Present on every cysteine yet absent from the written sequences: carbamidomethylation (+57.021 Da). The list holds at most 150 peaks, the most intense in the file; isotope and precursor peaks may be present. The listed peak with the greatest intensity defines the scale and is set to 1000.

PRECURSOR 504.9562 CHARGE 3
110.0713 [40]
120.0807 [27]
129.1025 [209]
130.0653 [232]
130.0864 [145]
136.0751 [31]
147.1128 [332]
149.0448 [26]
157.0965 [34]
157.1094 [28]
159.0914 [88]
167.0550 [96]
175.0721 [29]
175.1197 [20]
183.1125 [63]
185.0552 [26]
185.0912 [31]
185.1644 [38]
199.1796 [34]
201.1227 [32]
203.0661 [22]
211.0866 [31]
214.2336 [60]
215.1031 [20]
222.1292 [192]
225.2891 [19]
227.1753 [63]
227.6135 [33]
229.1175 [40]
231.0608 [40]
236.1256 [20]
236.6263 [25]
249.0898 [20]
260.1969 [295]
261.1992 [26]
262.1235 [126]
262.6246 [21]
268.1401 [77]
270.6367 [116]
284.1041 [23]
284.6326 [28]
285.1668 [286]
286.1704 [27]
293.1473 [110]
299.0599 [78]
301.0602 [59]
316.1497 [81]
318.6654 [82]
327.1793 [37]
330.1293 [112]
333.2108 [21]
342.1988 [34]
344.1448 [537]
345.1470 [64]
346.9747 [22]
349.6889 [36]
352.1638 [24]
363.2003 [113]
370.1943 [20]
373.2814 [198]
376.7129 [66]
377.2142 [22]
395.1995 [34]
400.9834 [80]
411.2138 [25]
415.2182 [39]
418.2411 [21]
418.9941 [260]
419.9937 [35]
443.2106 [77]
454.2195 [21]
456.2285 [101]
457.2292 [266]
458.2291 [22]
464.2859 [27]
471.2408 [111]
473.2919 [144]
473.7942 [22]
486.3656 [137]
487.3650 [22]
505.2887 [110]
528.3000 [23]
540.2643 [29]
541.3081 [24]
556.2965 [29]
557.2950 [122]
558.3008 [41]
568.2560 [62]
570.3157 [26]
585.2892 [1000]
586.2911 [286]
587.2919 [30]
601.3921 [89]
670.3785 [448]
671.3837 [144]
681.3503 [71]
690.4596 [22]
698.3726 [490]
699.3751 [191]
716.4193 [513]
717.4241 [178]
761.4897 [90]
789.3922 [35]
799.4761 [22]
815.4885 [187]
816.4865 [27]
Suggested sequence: RQWNLVDDILLK
Estimated probability: 0.99
Could also be: none close
PTMs: none
Calculated monoisotopic mass: 1511.8460 Da
Error: +0.5 ppm
Share of listed intensity explained: 68%
Bond coverage: 10 of 11
Protein: 1,4-alpha-glucan branching enzyme (DPMN_007701, A0A9D4MWN9)
Taxon: Dreissena polymorpha
Precursor neutral mass: 1511.847 Da
Residues the ladder does not order: R1-Q2
Annotation:
147.1128,y1
260.1969,y2
373.2814,y3
486.3656,y4
601.3921,y5
716.4193,y6
815.4885,y7
285.1668,b2
236.1256,b3^2+
585.2892,b4
293.1473,b4^2+
698.3726,b5
349.6889,b5^2+
129.1025,y1-H2O
130.0864,y1-NH3
268.1401,b2-NH3
454.2195,b3-NH3
227.6135,b3-NH3^2+
284.6326,b4-NH3^2+
681.3503,b5-NH3
557.2950,a4
670.3785,a5
199.1796,int. IL-CO
201.1227,int. DI-CO
203.0661,int. DD-CO
215.1031,int. VD
227.1753,int. IL
229.1175,int. DI
231.0608,int. DD
330.1293,int. VDD
344.1448,int. DDI
443.2106,int. LVDD
457.2292,int. DDIL
159.0914,Imm-W
261.1992,y2 M+1
286.1704,b2 M+1
345.1470,int. DDI M+1
458.2291,int. DDIL M+1
487.3650,y4 M+1
558.3008,a4 M+1
586.2911,b4 M+1
587.2919,b4 M+2
671.3837,a5 M+1
699.3751,b5 M+1
717.4241,y6 M+1
816.4865,y7 M+1

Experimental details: The sample under study is from Dreissena polymorpha. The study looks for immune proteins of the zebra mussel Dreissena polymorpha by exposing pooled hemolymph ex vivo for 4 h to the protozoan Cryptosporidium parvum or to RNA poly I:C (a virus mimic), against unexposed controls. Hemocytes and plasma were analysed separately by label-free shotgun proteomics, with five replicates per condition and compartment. Proteins were cut into peptides with trypsin. The mass spectrometer used for acquisition was Q Exactive HF.